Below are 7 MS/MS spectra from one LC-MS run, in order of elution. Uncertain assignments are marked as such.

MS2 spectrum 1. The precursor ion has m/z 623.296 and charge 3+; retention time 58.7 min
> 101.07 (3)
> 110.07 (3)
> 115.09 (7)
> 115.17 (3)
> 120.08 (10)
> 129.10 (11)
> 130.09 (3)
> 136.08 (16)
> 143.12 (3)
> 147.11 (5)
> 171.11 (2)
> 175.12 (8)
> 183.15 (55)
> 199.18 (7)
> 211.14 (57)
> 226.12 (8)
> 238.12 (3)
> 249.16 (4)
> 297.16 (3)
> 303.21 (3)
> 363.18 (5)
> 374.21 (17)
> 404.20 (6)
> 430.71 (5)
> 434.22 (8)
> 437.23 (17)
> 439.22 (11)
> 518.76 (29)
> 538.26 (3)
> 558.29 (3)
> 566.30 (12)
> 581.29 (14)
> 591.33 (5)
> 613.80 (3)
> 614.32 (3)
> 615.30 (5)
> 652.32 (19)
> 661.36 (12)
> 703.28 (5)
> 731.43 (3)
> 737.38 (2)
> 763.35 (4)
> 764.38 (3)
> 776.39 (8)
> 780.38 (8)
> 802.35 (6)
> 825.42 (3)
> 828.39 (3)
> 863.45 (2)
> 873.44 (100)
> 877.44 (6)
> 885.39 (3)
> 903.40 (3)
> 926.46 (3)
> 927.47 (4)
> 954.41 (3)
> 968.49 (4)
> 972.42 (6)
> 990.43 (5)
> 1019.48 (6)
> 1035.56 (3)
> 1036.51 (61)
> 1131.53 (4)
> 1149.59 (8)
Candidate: LYC(cam)HEVTSPQAFAGMR picked at isotope +1 99%
Residues the ladder does not order: L1-E5, G14-M15
Peak identities: 175.12 [y1], 363.18 [y3], 434.22 [y4], 581.29 [y5], 652.32 [y6], 780.38 [y7], 877.44 [y8], 439.22 [y8^2], 703.28 [b5], 802.35 [b6], 903.40 [b7], 990.43 [b8], 763.35 [y7-NH3], 430.71 [y8-NH3^2], 885.39 [b7-H2O], 972.42 [b8-H2O], 249.16 [a2], 297.16 [internal PQA], 101.07 [immonium Q], 110.07 [immonium H], 120.08 [immonium F], 136.08 [immonium Y]

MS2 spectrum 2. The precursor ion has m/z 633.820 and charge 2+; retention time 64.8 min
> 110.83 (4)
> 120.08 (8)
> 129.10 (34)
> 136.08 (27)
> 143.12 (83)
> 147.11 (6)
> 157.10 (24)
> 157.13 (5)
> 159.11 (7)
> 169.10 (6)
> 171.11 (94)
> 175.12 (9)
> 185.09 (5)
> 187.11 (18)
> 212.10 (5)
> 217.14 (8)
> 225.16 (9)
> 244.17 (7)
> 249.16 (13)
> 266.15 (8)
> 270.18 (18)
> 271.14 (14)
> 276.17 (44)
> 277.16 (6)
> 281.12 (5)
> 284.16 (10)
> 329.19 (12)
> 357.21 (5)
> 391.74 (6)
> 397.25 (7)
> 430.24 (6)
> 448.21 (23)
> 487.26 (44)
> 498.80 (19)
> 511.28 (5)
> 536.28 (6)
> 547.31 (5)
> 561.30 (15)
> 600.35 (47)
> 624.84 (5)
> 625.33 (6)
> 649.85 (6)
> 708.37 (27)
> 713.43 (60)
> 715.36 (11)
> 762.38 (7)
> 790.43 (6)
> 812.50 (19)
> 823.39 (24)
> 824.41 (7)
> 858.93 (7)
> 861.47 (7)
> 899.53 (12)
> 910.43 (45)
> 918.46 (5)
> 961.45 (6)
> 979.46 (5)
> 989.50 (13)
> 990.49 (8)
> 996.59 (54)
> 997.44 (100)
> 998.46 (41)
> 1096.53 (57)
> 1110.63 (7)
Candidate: AVVSSDFLGDTR 99%
Residues the ladder does not order: A1-V2, G9-D10
Peak identities: 175.12 [y1], 276.17 [y2], 448.21 [y4], 561.30 [y5], 708.37 [y6], 823.39 [y7], 910.43 [y8], 1096.53 [y10], 171.11 [b2], 270.18 [b3], 357.21 [b4], 143.12 [a2], 159.11 [internal VS-CO], 169.10 [internal VS-H2O], 187.11 [internal VS], 120.08 [immonium F]

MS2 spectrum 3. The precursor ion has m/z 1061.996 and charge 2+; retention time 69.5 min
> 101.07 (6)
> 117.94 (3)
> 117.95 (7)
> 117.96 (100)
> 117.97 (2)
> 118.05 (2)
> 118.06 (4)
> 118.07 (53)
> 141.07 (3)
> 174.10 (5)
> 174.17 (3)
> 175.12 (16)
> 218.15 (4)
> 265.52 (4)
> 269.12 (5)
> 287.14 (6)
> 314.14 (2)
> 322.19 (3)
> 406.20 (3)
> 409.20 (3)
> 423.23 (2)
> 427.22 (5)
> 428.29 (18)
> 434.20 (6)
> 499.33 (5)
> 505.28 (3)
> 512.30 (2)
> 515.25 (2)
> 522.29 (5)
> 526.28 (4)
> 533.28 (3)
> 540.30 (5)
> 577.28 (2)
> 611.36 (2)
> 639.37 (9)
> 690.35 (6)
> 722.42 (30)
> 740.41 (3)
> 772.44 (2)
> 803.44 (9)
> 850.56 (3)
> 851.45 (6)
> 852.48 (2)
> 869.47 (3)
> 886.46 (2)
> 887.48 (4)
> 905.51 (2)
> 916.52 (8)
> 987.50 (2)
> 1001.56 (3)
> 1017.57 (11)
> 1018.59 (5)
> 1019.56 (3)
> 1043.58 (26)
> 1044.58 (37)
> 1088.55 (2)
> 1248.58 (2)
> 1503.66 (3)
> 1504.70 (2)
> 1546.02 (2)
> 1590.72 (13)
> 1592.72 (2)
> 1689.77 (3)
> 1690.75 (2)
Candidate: GTQFVSNASC(cam)TTN(-nh3)C(cam)LAPIAK 20% / GTQFVSN(-nh3)ASC(cam)TTNC(cam)LAPIAK 15%
Peak identities (first sequence): 218.15 [y2], 428.29 [y4], 499.33 [y5], 772.44 [y7], 869.47 [y8], 1590.72 [y15], 1689.77 [y16], 287.14 [b3], 434.20 [b4], 533.28 [b5], 141.07 [b2-H2O], 269.12 [b3-H2O], 515.25 [b5-H2O], 101.07 [immonium Q]

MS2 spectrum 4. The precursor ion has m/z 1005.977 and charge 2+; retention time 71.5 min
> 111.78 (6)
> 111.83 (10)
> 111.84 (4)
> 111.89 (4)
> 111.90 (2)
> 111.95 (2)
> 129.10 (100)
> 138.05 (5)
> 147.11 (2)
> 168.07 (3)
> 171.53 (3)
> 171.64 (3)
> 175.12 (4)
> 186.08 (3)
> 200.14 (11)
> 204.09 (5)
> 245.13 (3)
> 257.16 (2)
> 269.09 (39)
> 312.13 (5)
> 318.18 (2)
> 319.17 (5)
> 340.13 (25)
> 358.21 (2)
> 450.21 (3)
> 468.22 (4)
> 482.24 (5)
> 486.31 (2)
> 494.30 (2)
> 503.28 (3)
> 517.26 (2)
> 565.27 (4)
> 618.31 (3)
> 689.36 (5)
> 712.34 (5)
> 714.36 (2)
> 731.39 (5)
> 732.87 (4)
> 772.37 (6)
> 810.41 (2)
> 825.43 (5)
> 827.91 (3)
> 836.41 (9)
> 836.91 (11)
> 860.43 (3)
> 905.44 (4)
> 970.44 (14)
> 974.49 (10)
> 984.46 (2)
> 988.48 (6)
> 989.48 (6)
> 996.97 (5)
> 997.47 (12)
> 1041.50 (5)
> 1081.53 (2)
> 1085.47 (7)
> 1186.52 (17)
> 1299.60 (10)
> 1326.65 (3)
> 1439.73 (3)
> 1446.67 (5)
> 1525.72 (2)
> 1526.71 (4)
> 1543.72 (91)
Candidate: N(-nh3)NGAKPFLTDC(cam)NTLYSGR 35% / NN(-nh3)GAKPFLTDC(cam)NTLYSGR 35%
Peak identities (first sequence): 175.12 [y1], 319.17 [y3], 482.24 [y4], 810.41 [y7], 970.44 [y8], 1085.47 [y9], 1186.52 [y10], 1299.60 [y11], 1446.67 [y12], 1543.72 [y13], 772.37 [y13^2], 836.41 [y14^2], 269.09 [b3], 340.13 [b4], 468.22 [b5], 565.27 [b6], 712.34 [b7], 825.43 [b8], 1041.50 [b10], 1525.72 [y13-H2O], 450.21 [b5-H2O], 312.13 [a4], 996.97 [parent-H2O^2], 200.14 [internal AK], 245.13 [internal PF], 257.16 [internal GAK], 358.21 [internal PFL], 486.31 [internal KPFL], 836.91 [y14^2 iso1], 1526.71 [y13-H2O iso1]

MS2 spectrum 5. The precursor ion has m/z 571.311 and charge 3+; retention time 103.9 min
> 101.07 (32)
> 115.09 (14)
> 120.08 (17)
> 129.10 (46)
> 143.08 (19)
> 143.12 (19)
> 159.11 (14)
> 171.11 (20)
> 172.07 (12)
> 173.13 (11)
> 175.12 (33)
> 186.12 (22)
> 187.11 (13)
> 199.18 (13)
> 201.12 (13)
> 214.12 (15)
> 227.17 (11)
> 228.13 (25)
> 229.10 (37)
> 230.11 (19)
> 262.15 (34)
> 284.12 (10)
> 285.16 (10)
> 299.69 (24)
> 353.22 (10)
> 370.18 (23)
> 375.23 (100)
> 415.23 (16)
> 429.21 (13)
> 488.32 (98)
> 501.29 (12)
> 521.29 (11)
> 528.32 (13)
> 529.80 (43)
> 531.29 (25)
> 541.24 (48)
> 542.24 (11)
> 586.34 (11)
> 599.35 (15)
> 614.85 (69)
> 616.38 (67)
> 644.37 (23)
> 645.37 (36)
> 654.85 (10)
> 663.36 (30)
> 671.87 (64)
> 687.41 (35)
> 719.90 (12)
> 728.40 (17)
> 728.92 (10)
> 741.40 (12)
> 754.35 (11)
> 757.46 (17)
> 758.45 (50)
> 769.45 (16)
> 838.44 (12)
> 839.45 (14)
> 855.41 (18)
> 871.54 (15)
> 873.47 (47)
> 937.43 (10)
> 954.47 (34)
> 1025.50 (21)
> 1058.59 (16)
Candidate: not identified

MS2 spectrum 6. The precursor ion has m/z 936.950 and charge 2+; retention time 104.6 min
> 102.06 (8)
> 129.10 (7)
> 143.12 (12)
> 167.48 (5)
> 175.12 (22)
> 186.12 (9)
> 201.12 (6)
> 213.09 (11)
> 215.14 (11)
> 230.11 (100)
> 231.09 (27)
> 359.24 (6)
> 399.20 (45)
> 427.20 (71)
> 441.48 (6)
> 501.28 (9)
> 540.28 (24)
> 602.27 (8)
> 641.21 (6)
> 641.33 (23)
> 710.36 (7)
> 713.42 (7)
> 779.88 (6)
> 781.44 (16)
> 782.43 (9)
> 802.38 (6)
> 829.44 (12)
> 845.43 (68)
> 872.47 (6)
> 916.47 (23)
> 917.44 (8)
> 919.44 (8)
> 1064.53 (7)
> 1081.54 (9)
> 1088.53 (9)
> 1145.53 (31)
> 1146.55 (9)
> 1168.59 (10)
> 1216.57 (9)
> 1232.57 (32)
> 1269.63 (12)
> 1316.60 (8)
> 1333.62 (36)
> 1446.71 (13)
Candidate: C(pyrocam)IGILTSGGDAPGM(ox)NAAIR 70%
Peak identities: 175.12 [y1], 359.24 [y3], 845.43 [y8], 916.47 [y9], 1088.53 [y11], 1145.53 [y12], 1232.57 [y13], 1333.62 [y14], 1446.71 [y15], 427.20 [b4], 540.28 [b5], 641.33 [b6], 781.44 [y8-CH4SO], 1081.54 [y12-CH4SO], 1316.60 [y14-NH3], 710.36 [b7-H2O], 399.20 [a4], 215.14 [internal LT]

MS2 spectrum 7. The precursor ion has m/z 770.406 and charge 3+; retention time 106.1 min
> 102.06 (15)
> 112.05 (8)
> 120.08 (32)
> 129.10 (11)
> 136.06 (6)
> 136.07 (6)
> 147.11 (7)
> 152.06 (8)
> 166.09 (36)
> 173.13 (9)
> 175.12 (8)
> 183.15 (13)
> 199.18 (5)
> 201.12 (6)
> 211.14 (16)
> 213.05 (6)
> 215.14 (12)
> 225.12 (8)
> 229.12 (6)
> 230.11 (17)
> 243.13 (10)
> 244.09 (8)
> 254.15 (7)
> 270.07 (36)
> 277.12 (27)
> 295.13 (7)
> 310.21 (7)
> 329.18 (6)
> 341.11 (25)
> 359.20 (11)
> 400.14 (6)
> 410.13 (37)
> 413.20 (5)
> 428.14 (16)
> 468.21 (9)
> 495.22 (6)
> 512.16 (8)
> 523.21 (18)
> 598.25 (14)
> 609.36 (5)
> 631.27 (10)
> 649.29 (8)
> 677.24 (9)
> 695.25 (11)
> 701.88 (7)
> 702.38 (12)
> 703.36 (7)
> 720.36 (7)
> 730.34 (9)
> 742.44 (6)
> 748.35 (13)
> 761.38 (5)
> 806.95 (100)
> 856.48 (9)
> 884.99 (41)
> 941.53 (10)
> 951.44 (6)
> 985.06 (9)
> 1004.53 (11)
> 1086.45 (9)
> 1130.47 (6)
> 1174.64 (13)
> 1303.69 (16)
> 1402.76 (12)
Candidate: DN(-nh3)GASLGVPIVEGLSTIESKPSR 70%
Peak identities: 175.12 [y1], 359.20 [y3], 703.36 [y6], 1004.53 [y9], 1174.64 [y11], 1303.69 [y12], 1402.76 [y13], 701.88 [y13^2], 806.95 [y15^2], 856.48 [y16^2], 884.99 [y17^2], 941.53 [y18^2], 985.06 [y19^2], 213.05 [b2], 270.07 [b3], 341.11 [b4], 428.14 [b5], 598.25 [b7], 410.13 [b5-H2O], 523.21 [b6-H2O], 400.14 [a5], 173.13 [internal SL-CO], 183.15 [internal PI-CO], 201.12 [internal SL], 211.14 [internal PI], 215.14 [internal TI], 225.12 [internal IE-H2O], 229.12 [internal VE], 243.13 [internal IE], 254.15 [internal GVP], 310.21 [internal VPI], 329.18 [internal GASL], 609.36 [internal PIVEGL], 102.06 [immonium E], 702.38 [y13^2 iso1]

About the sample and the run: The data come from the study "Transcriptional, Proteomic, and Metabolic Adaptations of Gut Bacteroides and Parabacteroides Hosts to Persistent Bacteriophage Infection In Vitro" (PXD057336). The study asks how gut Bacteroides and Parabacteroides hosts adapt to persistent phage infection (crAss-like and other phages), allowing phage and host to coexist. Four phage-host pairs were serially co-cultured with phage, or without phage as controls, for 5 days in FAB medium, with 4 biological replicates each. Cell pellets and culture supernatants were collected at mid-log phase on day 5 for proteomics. Protease used: trypsin. Acquisition details: instrument Orbitrap Exploris 480, fragmentation HCD.